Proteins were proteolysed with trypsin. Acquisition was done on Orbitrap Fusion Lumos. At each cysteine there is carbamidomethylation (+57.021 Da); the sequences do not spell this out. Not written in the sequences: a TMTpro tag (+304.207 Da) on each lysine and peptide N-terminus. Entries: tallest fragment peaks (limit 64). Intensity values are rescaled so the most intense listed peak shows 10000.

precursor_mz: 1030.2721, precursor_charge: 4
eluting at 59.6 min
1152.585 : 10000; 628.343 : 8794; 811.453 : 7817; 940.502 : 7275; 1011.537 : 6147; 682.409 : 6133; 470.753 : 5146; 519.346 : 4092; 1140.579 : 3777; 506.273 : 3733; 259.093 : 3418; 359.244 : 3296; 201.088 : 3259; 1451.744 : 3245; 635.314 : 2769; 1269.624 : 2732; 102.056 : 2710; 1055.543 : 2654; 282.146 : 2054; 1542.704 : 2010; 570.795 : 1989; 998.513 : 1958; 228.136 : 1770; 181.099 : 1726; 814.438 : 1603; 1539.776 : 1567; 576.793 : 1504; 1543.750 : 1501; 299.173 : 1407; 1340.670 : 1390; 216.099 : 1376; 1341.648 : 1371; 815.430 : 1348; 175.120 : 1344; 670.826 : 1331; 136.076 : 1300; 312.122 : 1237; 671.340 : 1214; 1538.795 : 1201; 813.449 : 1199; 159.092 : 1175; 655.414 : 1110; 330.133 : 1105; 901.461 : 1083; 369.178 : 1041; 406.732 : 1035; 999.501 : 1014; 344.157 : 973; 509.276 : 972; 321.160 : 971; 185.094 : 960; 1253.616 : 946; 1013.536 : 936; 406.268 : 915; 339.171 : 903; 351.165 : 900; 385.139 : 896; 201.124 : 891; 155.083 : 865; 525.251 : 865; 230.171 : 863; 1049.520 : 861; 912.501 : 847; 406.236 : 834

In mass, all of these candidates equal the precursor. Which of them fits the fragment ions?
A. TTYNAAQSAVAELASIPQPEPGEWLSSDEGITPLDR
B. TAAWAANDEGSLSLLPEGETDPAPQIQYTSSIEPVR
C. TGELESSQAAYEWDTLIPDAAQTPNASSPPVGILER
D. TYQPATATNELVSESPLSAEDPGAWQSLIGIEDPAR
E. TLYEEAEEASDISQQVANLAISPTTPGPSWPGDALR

The answer is E. Matches among the b and y ions: 2 for A, 2 for B, 2 for C, 2 for D and 20 for E.

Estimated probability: 99%
Explained peaks: 175.120 y1 | 359.244 y3 | 628.343 y6 | 814.438 y7 | 901.461 y8 | 998.513 y9 | 1055.543 y10 | 1152.585 y11 | 576.793 y11^2 | 1253.616 y12 | 1451.744 y14 | 1538.795 y15 | 406.268 b1 | 519.346 b2 | 682.409 b3 | 811.453 b4 | 940.502 b5 | 1011.537 b6 | 1140.579 b7 | 1269.624 b8 | 1340.670 b9 | 1542.704 b11 | 912.501 a5 | 155.083 internal-PG | 185.094 internal-SP | 201.088 internal-EA | 201.124 internal-IS | 216.099 internal-SQ | 228.136 internal-QV | 259.093 internal-EE | 299.173 internal-QVA | 312.122 internal-EEA-18 | 330.133 internal-EEA | 339.171 internal-PGPS | 344.157 internal-SQQ | 525.251 internal-PGPSW | 102.056 imm(E) | 136.076 imm(Y) | 159.092 imm(W)